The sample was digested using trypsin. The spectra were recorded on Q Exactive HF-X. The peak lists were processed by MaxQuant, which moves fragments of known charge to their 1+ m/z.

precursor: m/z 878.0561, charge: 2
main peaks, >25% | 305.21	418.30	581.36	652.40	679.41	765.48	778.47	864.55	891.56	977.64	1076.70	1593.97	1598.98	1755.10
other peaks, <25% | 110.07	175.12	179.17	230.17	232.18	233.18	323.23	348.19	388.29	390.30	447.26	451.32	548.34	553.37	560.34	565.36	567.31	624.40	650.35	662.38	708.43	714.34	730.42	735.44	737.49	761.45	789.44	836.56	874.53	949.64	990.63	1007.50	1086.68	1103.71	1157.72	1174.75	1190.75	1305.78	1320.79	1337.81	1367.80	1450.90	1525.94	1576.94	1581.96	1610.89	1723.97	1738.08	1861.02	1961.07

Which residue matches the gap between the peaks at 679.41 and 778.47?
Delta = 99.06; match: valine (V) (residue mass 99.07).

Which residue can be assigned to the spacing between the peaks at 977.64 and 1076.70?
The gap equals 99.06 and corresponds to valine (V), which has a residue mass of 99.07.

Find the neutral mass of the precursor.
The value is 1754.098 Da, the product of (m/z − 1.00728) and 2.

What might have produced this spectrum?
(tmtpro)-LYALVLVNNK(tmtpro) (99%)

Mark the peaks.
whole tag 305.21 | internal YAL 348.19 | a1 390.30 | b1 418.30 | internal YALV 447.26 | y1 451.32 | y2-NH3 548.34 | a2 553.37 | y2 565.36 | b2 581.36 | a3 624.40 | b3 652.40 | y3-NH3 662.38 | y3 679.41 | a4 737.49 | y4-NH3 761.45 | b4 765.48 | y4 778.47 | a5 836.56 | b5 864.55 | y5-NH3 874.53 | y5 891.56 | a6 949.64 | b6 977.64 | y6 990.63 | b7 1076.70 | y7-NH3 1086.68 | y7 1103.71 | y8-NH3 1157.72 | y8 1174.75 | b8 1190.75 | y9-NH3 1320.79 | y9 1337.81 | prec 1755.10

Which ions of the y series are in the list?
y1, y2, y3, y4, y5, y6, y7, y8 and y9.

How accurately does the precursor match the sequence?
+1.4 ppm, based on a calculated m/z of 878.0548.